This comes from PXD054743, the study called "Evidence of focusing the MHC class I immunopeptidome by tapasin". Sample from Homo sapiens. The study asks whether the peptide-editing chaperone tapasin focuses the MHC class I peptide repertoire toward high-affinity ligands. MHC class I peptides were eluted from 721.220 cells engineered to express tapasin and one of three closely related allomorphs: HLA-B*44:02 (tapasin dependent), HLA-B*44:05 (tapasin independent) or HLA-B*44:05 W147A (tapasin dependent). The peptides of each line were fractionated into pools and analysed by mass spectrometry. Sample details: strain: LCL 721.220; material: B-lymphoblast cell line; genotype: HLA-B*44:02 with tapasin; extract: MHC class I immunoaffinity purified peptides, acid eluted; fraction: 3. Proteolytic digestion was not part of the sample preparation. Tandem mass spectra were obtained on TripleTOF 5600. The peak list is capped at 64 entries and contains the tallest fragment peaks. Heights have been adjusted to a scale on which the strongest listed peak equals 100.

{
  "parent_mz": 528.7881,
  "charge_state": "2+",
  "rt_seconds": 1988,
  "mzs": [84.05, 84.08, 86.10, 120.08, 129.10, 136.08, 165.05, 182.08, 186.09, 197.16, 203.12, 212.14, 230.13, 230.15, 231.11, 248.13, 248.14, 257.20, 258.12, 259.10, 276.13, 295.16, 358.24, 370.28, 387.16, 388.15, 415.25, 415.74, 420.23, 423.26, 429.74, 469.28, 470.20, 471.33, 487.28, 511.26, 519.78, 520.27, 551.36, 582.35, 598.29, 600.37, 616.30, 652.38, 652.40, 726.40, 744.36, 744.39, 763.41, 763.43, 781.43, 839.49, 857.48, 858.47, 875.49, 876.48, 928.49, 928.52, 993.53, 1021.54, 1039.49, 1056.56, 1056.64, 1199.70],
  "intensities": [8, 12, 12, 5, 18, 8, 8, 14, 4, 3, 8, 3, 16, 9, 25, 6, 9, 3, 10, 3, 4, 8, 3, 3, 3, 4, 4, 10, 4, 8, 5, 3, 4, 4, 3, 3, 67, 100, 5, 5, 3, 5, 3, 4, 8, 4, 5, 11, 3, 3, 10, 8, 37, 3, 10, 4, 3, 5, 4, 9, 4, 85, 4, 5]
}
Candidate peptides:
#1 QFETKKLY 99%
Formula: C50H77N11O14 | Calculated mass: 1055.5651 Da | Precursor mass error: -3.3 ppm | Bonds covered: 7 of 7 | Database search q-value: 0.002 | From protein: Selenoprotein F (SELENOF, O60613) | Protein positions: 79-86 | Protein's organism: Homo sapiens
What each peak is:
immonium L/I: 86.10
immonium F: 120.08
immonium Y: 136.08
y1: 182.08
internal-TK-H2O: 212.14
internal-TK: 230.15
a2: 248.14
b2-H2O: 258.12
b2-NH3: 259.10
b2: 276.13
y2: 295.16
internal-TKK: 358.24
internal-KKL: 370.28
b3-H2O: 387.16
b3-NH3: 388.15
y3: 423.26
b7-NH3^2: 429.74
internal-ETKK: 487.28
p-H2O^2: 519.78
p-NH3^2: 520.27
y4: 551.36
b5-H2O: 616.30
y5: 652.40
b6-H2O: 744.39
y6-H2O: 763.43
y6: 781.43
b7-H2O: 857.48
b7-NH3: 858.47
b7: 875.49
y7: 928.52
p: 1056.56